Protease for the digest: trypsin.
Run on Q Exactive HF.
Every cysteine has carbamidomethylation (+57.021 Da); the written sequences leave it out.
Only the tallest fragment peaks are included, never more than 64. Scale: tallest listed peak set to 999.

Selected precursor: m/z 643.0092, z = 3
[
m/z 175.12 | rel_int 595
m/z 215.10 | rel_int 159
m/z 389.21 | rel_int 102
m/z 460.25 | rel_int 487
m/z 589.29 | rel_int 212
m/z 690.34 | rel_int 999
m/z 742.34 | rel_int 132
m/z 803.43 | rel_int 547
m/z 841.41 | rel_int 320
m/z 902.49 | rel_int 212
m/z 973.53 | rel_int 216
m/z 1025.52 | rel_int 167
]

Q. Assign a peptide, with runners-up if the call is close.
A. VDGNDVAAVLAVLTEAVDR (firm)

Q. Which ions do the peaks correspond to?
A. 175.12 (y1), 215.10 (b2), 389.21 (y3), 460.25 (y4), 589.29 (y5), 690.34 (y6), 742.34 (b8), 803.43 (y7), 841.41 (b9), 902.49 (y8), 973.53 (y9), 1025.52 (b11)

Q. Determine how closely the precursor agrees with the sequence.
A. The mass error is 0.0 ppm, as the calculated m/z is 643.0092.

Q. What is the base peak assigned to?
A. That peak, m/z 690.34, is y6: the last 6 residues (TEAVDR), charge 1+.

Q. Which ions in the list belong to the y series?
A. y1, y3, y4, y5, y6, y7, y8 and y9.

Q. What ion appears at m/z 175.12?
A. m/z 175.12 is labelled y1, which refers to the last residue (R), charge 1+.